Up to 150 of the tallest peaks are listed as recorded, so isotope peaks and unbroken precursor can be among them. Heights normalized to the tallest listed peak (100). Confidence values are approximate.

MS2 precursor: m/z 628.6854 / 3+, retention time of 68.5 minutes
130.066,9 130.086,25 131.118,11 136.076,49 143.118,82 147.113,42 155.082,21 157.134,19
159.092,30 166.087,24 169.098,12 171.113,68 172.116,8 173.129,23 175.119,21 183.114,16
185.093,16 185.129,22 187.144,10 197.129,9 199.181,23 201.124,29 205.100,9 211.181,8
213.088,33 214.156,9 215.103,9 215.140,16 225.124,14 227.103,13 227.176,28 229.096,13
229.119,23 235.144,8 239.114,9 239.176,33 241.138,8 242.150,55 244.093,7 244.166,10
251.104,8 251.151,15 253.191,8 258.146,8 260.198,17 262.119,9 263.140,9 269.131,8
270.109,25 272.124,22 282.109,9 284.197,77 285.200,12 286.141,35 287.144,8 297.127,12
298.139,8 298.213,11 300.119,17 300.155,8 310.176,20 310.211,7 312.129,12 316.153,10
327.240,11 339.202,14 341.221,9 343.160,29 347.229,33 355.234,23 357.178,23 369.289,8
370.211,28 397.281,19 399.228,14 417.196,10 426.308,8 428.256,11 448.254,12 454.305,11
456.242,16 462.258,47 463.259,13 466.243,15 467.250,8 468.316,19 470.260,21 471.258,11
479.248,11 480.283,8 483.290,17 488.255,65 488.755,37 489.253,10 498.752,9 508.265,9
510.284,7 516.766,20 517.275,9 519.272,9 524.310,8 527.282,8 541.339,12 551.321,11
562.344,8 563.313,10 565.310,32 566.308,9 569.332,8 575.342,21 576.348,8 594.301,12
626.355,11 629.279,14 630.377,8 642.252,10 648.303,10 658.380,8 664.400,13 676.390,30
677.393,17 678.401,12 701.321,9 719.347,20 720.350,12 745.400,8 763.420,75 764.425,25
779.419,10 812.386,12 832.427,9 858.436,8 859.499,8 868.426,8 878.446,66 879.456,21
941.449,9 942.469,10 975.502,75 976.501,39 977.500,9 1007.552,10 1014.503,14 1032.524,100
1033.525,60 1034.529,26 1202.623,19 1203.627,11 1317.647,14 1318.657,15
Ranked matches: {"GLILAVDGLGPDSTIDSIK": 0.99}
Modifications: none | Formula: C83H142N20O29 | Explained intensity: 62% | Cleavages seen: 16 of 18 | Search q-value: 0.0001 | Measured neutral mass: 1883.034 Da
Matched peaks:
130.086: y1-NH3
143.118: a2
147.113: y1
155.082: GP internal
157.134: LA-CO internal
171.113: b2
172.116: b2 iso1
173.129: SI-CO internal
183.114: SI-H2O internal
185.093: PD-CO internal
185.129: LA internal
187.144: TI-CO internal
197.129: TI-H2O internal
199.181: LI-CO internal
201.124: SI internal
213.088: PD internal
215.103: VD internal
215.140: TI internal
227.176: LI internal
229.119: ID internal
260.198: y2
270.109: GPD internal
272.124: VDG internal
282.109: PDS-H2O internal
284.197: b3
285.200: b3 iso1
286.141: AVD internal
287.144: AVD internal iso1
298.139: IDS-H2O internal
298.213: ILA internal
300.119: PDS internal
316.153: IDS internal
343.160: AVDG internal
347.229: y3
369.289: a4
397.281: b4
417.196: DSTI internal
462.258: y4
463.259: y4 iso1
468.316: b5
479.248: y9-H2O++
488.255: y9++
488.755: y9++ iso1
489.253: y9++ iso2
516.766: y10++
575.342: y5
576.348: y5 iso1
629.279: PDSTID internal
658.380: y6-H2O
664.400: b7-H2O
676.390: y6
677.393: y6 iso1
678.401: y6 iso2
763.420: y7
764.425: y7 iso1
878.446: y8
879.456: y8 iso1
975.502: y9
976.501: y9 iso1
977.500: y9 iso2
1014.503: y10-H2O
1032.524: y10
1033.525: y10 iso1
1034.529: y10 iso2
1202.623: y12
1203.627: y12 iso1
1317.647: y13
1318.657: y13 iso1

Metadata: For digestion, trypsin was used. Spectra were acquired by HCD fragmentation.